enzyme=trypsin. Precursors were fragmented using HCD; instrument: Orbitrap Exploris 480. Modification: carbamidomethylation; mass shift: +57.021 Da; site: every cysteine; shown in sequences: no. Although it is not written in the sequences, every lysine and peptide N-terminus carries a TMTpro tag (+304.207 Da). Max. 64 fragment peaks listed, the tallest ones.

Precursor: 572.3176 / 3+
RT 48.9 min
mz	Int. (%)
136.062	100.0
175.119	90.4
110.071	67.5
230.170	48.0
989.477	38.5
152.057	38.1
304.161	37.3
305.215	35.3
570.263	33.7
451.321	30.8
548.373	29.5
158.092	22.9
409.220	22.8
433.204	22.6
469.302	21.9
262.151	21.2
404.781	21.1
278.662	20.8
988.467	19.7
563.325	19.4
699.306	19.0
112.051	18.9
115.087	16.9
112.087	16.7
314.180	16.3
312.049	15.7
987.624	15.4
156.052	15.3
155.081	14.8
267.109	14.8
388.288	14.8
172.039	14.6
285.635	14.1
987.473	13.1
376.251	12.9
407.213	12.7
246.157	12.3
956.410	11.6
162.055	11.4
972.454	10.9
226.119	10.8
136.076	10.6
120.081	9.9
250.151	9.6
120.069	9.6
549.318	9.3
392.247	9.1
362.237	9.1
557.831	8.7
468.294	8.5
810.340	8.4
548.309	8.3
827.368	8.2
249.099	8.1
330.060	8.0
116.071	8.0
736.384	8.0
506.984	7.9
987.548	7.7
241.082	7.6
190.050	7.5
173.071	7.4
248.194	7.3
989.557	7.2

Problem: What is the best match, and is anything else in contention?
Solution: GHGAEGPQEPK, near certain, 99%

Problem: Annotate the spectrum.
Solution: 110.071 = imm(H) | 250.151 = b2++ | 278.662 = b3++ | 305.215 = cleaved tag | 314.180 = b4++ | 362.237 = b1 | 407.213 = b6++ | 451.321 = y1 | 548.373 = y2

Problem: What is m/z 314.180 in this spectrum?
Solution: m/z 314.180 is labelled b4++, which refers to the first 4 residues (GHGA), charge 2+.

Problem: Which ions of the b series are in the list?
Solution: b1, b2, b3, b4 and b6.

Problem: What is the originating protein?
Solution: EH domain-binding protein 1-like protein 1 (EHBP1L1, Q8N3D4), residues 1184 to 1194.